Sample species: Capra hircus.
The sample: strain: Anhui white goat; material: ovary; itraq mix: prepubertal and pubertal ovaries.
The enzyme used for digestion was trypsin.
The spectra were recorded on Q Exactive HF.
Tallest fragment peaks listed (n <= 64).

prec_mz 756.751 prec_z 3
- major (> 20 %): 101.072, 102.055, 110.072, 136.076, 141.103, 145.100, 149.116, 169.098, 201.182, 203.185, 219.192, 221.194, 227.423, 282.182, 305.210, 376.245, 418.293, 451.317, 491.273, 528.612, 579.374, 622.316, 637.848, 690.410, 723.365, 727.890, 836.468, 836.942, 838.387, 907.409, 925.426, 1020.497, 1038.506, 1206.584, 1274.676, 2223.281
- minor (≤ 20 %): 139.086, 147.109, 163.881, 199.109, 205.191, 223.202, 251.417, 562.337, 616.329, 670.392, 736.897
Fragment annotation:
451.317,y1 +K(itraq8)
579.374,y2 +Q
836.468,y4 +EQ
376.245,b1 +(itraq8)-A
491.273,b2 +N(deam)
622.316,b3 +M
723.365,b4 +T
838.387,b5 +D
925.426,b6 +S
1038.506,b7 +L
1206.584,b9 +PA
690.410,y3-NH3
907.409,b6-H2O
1020.497,b7-H2O
282.182,int. LPA
101.072,imm. Q
102.055,imm. E
305.210,intact tag
Match: (itraq8)-AN(deam)MTDSLPALLEQQK(itraq8)
Confidence: 99%
Backbone bonds with an ion: 11 of 14
Residues the ladder does not order: P8-A9, E12-Q13